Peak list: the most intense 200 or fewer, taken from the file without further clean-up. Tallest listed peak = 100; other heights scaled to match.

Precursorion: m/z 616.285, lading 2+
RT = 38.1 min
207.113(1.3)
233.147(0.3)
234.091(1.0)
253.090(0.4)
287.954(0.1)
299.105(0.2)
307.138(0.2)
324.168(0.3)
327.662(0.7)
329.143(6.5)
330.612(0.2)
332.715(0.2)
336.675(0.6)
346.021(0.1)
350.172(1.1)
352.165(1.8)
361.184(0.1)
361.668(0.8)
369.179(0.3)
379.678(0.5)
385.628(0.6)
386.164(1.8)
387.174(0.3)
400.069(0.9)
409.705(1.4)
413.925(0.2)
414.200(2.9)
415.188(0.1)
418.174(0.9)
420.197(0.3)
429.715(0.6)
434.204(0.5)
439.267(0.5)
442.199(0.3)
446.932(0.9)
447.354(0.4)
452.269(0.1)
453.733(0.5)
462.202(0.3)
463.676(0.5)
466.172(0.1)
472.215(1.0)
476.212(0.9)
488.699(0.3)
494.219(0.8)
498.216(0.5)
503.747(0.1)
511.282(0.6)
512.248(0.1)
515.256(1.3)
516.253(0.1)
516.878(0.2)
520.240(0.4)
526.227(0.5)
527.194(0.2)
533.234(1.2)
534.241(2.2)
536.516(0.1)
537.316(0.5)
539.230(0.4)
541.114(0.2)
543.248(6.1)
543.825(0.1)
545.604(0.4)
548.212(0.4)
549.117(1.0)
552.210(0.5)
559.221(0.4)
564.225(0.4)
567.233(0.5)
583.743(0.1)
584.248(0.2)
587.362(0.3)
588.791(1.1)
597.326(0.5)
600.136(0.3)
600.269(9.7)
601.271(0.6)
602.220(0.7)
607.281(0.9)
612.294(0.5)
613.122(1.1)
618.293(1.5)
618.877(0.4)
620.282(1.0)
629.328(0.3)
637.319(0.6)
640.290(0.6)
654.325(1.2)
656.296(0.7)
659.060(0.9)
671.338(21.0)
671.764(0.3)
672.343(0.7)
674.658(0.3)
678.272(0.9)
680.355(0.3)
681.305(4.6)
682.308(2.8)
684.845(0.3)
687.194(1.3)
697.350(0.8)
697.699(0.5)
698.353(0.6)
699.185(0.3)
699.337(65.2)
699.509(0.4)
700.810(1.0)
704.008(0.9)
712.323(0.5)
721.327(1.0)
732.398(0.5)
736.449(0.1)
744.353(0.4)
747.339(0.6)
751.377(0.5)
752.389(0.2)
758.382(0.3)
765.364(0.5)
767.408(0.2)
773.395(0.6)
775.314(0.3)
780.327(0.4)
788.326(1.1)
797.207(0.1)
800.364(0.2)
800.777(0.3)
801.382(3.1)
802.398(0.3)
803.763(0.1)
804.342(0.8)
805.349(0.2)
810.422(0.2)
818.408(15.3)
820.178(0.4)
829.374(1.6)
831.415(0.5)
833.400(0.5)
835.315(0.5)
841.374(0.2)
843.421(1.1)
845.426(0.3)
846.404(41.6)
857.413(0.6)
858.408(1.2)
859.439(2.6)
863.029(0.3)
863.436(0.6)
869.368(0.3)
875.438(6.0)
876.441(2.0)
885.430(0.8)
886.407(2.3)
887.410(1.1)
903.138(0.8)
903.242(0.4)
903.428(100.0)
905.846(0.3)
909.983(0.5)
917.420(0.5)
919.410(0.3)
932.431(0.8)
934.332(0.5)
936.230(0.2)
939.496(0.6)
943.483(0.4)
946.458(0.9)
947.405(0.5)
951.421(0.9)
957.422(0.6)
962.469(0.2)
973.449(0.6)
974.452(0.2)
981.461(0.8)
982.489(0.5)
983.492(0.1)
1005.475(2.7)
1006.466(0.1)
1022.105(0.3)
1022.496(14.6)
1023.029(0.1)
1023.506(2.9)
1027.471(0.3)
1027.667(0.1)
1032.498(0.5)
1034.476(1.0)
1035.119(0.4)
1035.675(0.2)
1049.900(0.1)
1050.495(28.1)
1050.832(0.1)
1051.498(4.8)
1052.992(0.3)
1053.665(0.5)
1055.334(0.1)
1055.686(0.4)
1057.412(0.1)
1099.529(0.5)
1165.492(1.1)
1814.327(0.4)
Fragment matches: 329.143 -> y2+; 386.164 -> y3+; 533.234 -> y4+; 947.405 -> y8+; 414.200 -> b3+; 543.248 -> b4+; 600.269 -> b5+; 699.337 -> b6+; 350.172 -> b6++; 846.404 -> b7+; 903.428 -> b8+; 1050.495 -> b9+; 800.364 -> y7-H2O+; 526.227 -> b4-NH3+; 829.374 -> b7-NH3+; 415.188 -> b7-NH3++; 886.407 -> b8-NH3+; 1032.498 -> b9-H2O+; 515.256 -> a4+; 671.338 -> a6+; 818.408 -> a7+; 875.438 -> a8+; 1022.496 -> a9+; 607.281 -> precursor-H2O++; 352.165 -> FGF internal; 361.184 -> GVFG internal; 387.174 -> y3+ 13C; 516.253 -> a4+ 13C; 601.271 -> b5+ 13C; 672.343 -> a6+ 13C; 876.441 -> a8+ 13C; 887.410 -> b8-NH3+ 13C; 1023.506 -> a9+ 13C; 1051.498 -> b9+ 13C
Proposed sequence: RQEEGVFGFY
Confidence: very high
Alternative assignments: none found
Mods: none
Elemental formula: C57H78N14O17
Calculated mass: 1230.5669 Da
Share of listed intensity explained: 78%
Bond coverage: 8 of 9
Protein: Mitochondrial outer membrane protein SLC25A46 (SLC25A46, Q96AG3)
Protein positions: 377-386
Organism: Homo sapiens

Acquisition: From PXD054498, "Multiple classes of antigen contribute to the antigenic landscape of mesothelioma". The sample derives from Homo sapiens. Recorded for this sample: material: pleural effusion cells; clinical group: epithelioid malignant pleural mesothelioma; extract: HLA class I peptides (W6/32 immunoprecipitation). Was there a digestion step? No, the peptides were measured without protease treatment. These spectra were measured on Bruker Daltonics timsTOF series.